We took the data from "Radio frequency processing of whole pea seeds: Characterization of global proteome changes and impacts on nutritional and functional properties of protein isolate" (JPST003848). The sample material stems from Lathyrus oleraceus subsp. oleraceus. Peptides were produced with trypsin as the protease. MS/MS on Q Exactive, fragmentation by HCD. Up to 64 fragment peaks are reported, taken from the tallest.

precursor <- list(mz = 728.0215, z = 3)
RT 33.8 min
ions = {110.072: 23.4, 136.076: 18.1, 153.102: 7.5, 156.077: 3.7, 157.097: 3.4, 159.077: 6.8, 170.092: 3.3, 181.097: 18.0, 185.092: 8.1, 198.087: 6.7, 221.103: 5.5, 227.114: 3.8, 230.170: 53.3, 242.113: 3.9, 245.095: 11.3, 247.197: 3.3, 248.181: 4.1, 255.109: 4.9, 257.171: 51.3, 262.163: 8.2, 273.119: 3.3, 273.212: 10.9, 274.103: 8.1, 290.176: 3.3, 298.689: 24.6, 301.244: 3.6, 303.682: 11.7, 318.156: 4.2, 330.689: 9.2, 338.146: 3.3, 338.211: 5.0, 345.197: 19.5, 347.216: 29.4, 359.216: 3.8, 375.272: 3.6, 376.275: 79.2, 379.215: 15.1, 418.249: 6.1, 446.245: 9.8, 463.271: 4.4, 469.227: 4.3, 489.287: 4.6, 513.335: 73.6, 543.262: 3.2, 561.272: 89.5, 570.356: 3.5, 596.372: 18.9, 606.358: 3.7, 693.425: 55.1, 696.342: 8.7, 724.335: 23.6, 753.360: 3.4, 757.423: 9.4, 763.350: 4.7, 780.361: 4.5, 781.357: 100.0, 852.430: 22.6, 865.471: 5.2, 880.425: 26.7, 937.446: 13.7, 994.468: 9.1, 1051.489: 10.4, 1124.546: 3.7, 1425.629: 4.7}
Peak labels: 110.072: imm H, 136.076: imm Y, 157.097: int. GV, 159.077: int. GT, 230.170: intact tag, 245.095: int. PM[Oxidation], 257.171: y2^2, 273.119: int. GGGT, 274.103: int. TGD, 298.689: y3-64^2, 330.689: y3^2, 345.197: b1, 347.216: y4-64^2, 376.275: y1, 379.215: y4^2, 418.249: a2, 446.245: b2, 513.335: y2, 543.262: b3-18, 561.272: b3, 596.372: y3-64, 693.425: y4-64, 696.342: a4, 724.335: b4, 753.360: a5, 757.423: y4, 763.350: b5-18, 781.357: b5, 852.430: a6, 865.471: y6-64, 880.425: b6, 937.446: b7, 994.468: b8, 1051.489: b9, 1425.629: b13
Best match: [TMT6plex]-DTDYGVGGGTTGDPM[Oxidation]HK[TMT6plex]
Probability correct: 0.99
Mods: a TMT 6/10/11-plex tag on the N-terminus, oxidation on M15 and a TMT 6/10/11-plex tag on K17 | Formula: C86[13C]8H146N22[15N]2O33S | Calculated mass: 2181.0414 Da | Mass error: +0.6 ppm | Explained intensity: 84% | Cleavages seen: 13 of 16 | Protein: Uncharacterized protein (KIW84_064889, A0A9D4WDY2) | Location: 154-170 | Order taken from the database: T10-D13